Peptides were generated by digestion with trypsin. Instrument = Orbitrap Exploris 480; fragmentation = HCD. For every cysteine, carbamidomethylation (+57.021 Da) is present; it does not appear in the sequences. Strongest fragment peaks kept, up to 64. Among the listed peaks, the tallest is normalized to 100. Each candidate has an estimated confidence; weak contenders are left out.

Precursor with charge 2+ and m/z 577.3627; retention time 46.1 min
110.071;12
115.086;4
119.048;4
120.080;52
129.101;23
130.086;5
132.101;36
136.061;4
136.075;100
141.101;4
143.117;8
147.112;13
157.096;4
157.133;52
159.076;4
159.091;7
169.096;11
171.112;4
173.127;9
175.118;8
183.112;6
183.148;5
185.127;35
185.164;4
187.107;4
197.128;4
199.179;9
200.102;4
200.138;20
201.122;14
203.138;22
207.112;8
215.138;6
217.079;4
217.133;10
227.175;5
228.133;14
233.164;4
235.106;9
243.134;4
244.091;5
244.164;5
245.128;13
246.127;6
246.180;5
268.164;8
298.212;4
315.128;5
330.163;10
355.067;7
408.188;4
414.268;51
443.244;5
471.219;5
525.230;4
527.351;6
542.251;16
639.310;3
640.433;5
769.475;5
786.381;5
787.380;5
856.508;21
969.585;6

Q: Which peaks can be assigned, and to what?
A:
m/z 132.101: y1
m/z 414.268: y4
m/z 527.351: y5
m/z 640.433: y6
m/z 769.475: y7
m/z 856.508: y8
m/z 969.585: y9
m/z 185.127: b2
m/z 298.212: b3
m/z 171.112: y2-H2O
m/z 157.133: a2
m/z 330.163: int. LSE
m/z 443.244: int. ILSE

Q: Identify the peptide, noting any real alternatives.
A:
#1 AILSEILPKGL	99%

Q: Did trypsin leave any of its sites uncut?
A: The count is 1, after K9.

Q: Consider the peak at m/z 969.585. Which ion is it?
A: The ion observed at m/z 969.585 is y9. It represents the last 9 residues (LSEILPKGL), charge 1+.

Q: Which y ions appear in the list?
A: y1, y4, y5, y6, y7, y8 and y9.